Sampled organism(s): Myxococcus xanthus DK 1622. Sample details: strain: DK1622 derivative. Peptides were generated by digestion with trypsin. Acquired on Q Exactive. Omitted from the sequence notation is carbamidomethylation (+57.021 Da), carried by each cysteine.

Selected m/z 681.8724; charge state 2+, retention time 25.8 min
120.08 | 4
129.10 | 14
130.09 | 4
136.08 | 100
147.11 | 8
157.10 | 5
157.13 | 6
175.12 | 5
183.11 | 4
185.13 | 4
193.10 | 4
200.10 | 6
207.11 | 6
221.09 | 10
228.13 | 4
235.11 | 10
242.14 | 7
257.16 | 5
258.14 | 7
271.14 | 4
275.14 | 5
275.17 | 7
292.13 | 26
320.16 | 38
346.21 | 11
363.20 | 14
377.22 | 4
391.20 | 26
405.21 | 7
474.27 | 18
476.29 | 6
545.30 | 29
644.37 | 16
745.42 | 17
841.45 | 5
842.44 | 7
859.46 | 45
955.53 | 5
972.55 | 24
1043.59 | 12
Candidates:
- VGYAINTVAGAAQK, probability 0.99
Monoisotopic mass: 1361.7303 Da
Cleavages seen: 11 of 13
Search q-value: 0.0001
From protein: Outer membrane beta-barrel domain-containing protein (MXAN_2540, Q1D9B4)
Position in protein: 99-112
Species: Myxococcus xanthus
Measured neutral mass: 1361.730 Da
Order not fixed by the main ion series: V1-G2, G10-A11
Annotated peaks: 129.10 -> a_2, 130.09 -> y_1-NH3, 136.08 -> Imm-Y, 147.11 -> y_1, 157.10 -> b_2, 157.13 -> int AI-CO, 185.13 -> int AI, 193.10 -> int GY-CO, 200.10 -> int AQ, 207.11 -> int YA-CO, 221.09 -> int GY, 228.13 -> int IN, 235.11 -> int YA, 257.16 -> y_2-H2O, 258.14 -> y_2-NH3, 271.14 -> int AAQ, 275.17 -> y_2, 292.13 -> int GYA, 320.16 -> b_3, 346.21 -> y_3, 363.20 -> a_4, 391.20 -> b_4, 405.21 -> int GYAI, 474.27 -> y_5, 545.30 -> y_6, 644.37 -> y_7, 745.42 -> y_8, 841.45 -> y_9-H2O, 842.44 -> y_9-NH3, 859.46 -> y_9, 955.53 -> y_10-NH3, 972.55 -> y_10, 1043.59 -> y_11